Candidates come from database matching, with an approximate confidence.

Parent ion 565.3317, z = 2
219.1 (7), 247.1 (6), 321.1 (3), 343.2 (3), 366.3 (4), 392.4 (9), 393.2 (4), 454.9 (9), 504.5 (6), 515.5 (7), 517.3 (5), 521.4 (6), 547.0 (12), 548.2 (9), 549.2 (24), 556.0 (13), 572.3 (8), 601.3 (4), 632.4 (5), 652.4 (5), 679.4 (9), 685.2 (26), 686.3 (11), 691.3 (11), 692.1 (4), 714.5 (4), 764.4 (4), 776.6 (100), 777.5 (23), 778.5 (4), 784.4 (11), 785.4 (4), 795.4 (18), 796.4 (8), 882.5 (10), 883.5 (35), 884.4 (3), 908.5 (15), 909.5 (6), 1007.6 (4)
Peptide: VFGFSLITNK[+4.0251]
Estimated confidence: about even
Also possible: -
Explained peaks: 883.5 y8, 679.4 y6, 219.1 a2, 366.3 y3, 764.4 b7, 884.4 y8+i

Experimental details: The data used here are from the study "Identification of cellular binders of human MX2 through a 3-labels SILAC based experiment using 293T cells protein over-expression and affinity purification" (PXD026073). Species: Homo sapiens. Experimental condition: strain: 293T; material: cell lysate; extract: streptavidin affinity purification. The digest was prepared with trypsin. The instrument in this experiment was LTQ Orbitrap Velos. Expect fragment mass errors of up to 0.5 m/z.